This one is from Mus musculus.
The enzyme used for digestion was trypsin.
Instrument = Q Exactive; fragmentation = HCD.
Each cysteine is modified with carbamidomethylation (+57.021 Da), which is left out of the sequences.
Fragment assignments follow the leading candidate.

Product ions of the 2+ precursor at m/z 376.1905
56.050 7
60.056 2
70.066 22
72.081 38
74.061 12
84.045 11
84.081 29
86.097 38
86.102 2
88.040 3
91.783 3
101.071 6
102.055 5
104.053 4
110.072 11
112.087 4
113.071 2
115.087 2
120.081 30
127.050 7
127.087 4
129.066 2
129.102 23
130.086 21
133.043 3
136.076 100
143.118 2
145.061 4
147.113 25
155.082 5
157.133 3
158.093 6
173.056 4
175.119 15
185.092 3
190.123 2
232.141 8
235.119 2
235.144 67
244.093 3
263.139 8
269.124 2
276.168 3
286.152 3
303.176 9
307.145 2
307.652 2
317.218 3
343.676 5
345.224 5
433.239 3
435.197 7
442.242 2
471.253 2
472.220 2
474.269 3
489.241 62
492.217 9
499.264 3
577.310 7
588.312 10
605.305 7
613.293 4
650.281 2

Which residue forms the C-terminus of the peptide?
That is arginine (R).

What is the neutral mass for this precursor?
Take the m/z, subtract 1.00728, multiply what remains by 2, and you get 750.366 Da.

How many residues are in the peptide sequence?
Its length is 7 residues.

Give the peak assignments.
175.119: y1; 303.176: y3; 489.241: y5; 588.312: y6; 263.139: b2; 158.093: y1-NH3; 286.152: y3-NH3; 472.220: y5-NH3; 235.144: a2; 101.071: internal GA-CO; 129.066: internal GA; 244.093: internal GEG; 72.081: imm V; 84.045: imm E-H2O; 102.055: imm E; 112.087: imm R-NH3; 136.076: imm Y

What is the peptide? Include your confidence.
YVGEGAR (95%)